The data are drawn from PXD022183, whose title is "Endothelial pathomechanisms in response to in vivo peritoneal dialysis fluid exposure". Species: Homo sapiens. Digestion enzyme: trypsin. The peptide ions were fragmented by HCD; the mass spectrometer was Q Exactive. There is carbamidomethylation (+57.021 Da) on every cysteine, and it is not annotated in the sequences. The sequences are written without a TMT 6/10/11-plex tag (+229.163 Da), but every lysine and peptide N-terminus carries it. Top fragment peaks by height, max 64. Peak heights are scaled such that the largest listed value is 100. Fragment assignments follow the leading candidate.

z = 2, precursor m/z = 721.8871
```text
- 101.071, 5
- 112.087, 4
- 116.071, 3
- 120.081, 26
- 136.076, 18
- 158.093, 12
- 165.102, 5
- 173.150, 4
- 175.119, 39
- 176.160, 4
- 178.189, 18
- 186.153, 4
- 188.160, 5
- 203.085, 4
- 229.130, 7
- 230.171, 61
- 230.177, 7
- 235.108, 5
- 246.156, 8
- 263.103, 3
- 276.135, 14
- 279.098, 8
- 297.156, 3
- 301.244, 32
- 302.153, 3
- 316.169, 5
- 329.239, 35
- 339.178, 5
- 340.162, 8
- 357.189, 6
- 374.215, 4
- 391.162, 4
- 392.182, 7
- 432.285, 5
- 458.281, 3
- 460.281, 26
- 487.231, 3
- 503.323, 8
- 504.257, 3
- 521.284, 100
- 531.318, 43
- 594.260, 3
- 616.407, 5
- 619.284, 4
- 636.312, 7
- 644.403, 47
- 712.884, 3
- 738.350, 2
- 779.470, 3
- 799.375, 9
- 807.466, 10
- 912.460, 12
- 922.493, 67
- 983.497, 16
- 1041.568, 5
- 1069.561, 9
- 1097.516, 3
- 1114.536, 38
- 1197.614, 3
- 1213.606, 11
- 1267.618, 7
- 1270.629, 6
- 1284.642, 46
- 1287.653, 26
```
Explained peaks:
101.071,Imm-Q
112.087,Imm-R-17
120.081,Imm-F
136.076,Imm-Y
158.093,y1-17
175.119,y1
203.085,int MA
229.130,y2-17
230.171,tag ion
235.108,int DF-28
246.156,y2
263.103,int DF
276.135,int FQ
279.098,int YD
301.244,a1
316.169,int MAL
329.239,b1
357.189,y3-17
374.215,y3
391.162,int DFQ
392.182,int LYD
432.285,a2
460.281,b2
503.323,a3
504.257,y4-17
521.284,y4
531.318,b3
616.407,a4
619.284,y5-17
636.312,y5
644.403,b4
712.884,precursor-18^2
779.470,a5
799.375,y6
807.466,b5
912.460,y7
922.493,b6
983.497,y8
1041.568,a7
1069.561,b7
1097.516,y9-17
1114.536,y9
1197.614,b8
Matches:
#1 VMALYDFQAR | 0.99
Modifications: only the fixed ones | Calculated mass: 1441.7591 Da | Mass error: +0.4 ppm | Matched intensity: 81% | Bond coverage: 9 of 9 | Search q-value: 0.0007 | Protein: Spectrin alpha chain, erythrocytic 1 (SPTA1, P02549) | Position in protein: 982-991 | Precursor neutral mass: 1441.760 Da | Order taken from the database: none